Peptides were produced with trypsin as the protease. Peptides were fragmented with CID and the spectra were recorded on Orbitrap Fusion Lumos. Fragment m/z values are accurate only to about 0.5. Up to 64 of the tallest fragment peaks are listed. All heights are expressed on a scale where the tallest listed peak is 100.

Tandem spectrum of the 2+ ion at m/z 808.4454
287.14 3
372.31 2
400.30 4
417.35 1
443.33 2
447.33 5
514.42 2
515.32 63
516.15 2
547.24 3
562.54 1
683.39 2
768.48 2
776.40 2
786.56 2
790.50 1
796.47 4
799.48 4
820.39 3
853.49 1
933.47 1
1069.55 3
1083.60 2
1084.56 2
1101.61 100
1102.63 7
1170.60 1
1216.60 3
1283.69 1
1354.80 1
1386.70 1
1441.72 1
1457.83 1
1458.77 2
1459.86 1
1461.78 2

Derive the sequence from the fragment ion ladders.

The uncharged mass of the precursor at m/z 808.4454 (2+) is 1614.876 Da.

The y-ion series, read from the C-terminus, with a start of 19.018 (water plus a proton):
y(n) 547.24: +528.22 = residues not identified by this step
y(n) 820.39: +273.15 = a gap, perhaps C(+57.02) + L/I, or S + W
y(n) 1101.61: +281.22 = residues not identified by this step
y(n) 1216.60: +114.99 = D
The last y ion falls 399.28 short of MH+, which corresponds to a gap, perhaps A + V, or G + L/I, after taking off the terminal +229.16

Take a proton (1.007) as the start and read the b series from the N-terminus:
b1 287.14: +286.13 = G with the terminal +229.16
b2 400.30: +113.16 = L/I
b3 515.32: +115.02 = D
b5 683.39: +168.07 = a gap, perhaps A + P
b6 796.47: +113.08 = L/I
b7 853.49: +57.02 = G
b9 1069.55: +216.06 = a gap, perhaps D + T, or E + S
b10 1170.60: +101.05 = T
b11 1283.69: +113.09 = L/I
b12 1354.80: +71.11 = A
b13 1441.72: +86.92 = S
Remainder from the last b ion to MH+ minus water: 156.15 = R

Together the steps give (+229.16)-GLD<168.07>LG<216.06>TLASR, with each open stretch written as its mass. Any L could be I.

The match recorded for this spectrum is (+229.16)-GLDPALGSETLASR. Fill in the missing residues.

168.07 = PA (calculated 168.090)
216.06 = SE (calculated 216.075)
Calculated mass 1614.878 Da; observed 1614.876 Da.

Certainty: high
What each peak is:
ion	m/z
b1	287.14
a2	372.31
b2	400.30
b3	515.32
b3+i	516.15
y5	547.24
b5	683.39
b6	796.47
prec-H2O^2	799.48
y8	820.39
b7	853.49
b9	1069.55
y11-H2O	1083.60
y11	1101.61
y11+i	1102.63
b10	1170.60
y12	1216.60
b11	1283.69
b12	1354.80
b13	1441.72